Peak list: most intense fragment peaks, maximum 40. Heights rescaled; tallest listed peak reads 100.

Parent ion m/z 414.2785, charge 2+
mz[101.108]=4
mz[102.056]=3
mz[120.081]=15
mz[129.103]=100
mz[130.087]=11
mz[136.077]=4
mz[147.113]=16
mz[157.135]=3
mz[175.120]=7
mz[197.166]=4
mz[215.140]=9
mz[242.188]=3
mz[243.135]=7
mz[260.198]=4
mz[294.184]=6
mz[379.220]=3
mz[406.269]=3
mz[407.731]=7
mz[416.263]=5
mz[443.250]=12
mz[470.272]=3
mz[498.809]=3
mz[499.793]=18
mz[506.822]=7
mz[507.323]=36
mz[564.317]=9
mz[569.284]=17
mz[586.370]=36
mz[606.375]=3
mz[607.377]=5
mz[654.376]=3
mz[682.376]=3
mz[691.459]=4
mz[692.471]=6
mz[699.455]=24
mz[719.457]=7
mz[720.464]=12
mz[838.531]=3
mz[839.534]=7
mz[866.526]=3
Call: KLGLALGR 0.99
Theoretical neutral mass: 826.5389 Da; Error: +4.3 ppm; Intensity explained: 18%; Bond coverage: 4 of 7; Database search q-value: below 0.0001; Protein match: tRNA threonylcarbamoyladenosine biosynthesis protein TsaE (DEACI_0622, A0A8S0Y2E8); Protein's organism: Acididesulfobacillus acetoxydans; Order not shown by the fragments: G3-L4, A5-G7
Labelled peaks: a1 (101.108); y1 (175.120); b2 (242.188); y4 (416.263); y6 (586.370); y7 (699.455)

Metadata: The material is from Acididesulfobacillus acetoxydans. Experimental condition: strain: DSM 29876; material: cells; medium: anoxic basal medium with glycerol and yeast extract; time: mid-exponential phase; treatment: nitrate as electron acceptor (20 mM nitrate). enzyme=trypsin. How were the spectra acquired? On Orbitrap Exploris 480, using HCD.